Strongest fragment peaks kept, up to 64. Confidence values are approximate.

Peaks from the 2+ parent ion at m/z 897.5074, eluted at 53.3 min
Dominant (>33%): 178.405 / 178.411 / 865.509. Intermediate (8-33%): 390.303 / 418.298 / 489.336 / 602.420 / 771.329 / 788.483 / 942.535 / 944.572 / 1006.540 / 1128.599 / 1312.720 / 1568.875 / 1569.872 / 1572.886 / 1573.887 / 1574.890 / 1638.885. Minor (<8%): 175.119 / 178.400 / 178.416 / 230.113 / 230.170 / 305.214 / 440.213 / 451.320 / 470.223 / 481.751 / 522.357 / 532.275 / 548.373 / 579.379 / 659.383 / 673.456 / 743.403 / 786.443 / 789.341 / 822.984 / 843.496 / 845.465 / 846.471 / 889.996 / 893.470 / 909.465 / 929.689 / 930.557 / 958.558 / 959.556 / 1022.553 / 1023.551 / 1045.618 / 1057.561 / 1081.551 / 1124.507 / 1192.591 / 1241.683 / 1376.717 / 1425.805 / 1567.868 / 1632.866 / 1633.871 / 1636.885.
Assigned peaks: 175.119 -> y1 +R; 1006.540 -> y9; 1192.591 -> y11 +AD; 1376.717 -> y13 +AL; 418.298 -> b1 +(tmtpro)-L; 489.336 -> b2 +A; 602.420 -> b3 +L; 673.456 -> b4 +A; 788.483 -> b5 +D; 944.572 -> b7 +GV; 1045.618 -> b8 +T; 786.443 -> y7-CH4SO; 942.535 -> y9-CH4SO; 1057.561 -> y10-CH4SO; 1128.599 -> y11-CH4SO; 1241.683 -> y12-CH4SO; 1312.720 -> y13-CH4SO; 390.303 -> a1; 865.509 -> precursor-CH4SO 2+; 305.214 -> cleaved tag
Possible sequences:
1. (tmtpro)-LALADGVTM(ox)QVTVR	99%
Modified residues: a TMTpro tag on the N-terminus and oxidation on M9
Elemental formula: C71[13C]7H137N19[15N]2O24S
Mass error: -2.2 ppm
Share of listed intensity explained: 43%
Backbone bonds with an ion: 8 of 13
Precursor neutral mass: 1793.000 Da
Stretches of unproven order: G6-V7, M9-V13

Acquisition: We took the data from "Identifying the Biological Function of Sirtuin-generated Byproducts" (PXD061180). The sample material stems from Homo sapiens. Sample conditions: strain: HCT116; material: cell lysate; extract: soluble fraction after 48-58 °C heat gradient; multiplexed treatments: water control, O-acetyl-ADP-ribose, ADP-ribose, nicotinamide, NAD, AMP (1 mM each). Proteins were subjected to digestion with trypsin. MS instrument: Orbitrap Fusion Lumos | fragmentation: HCD.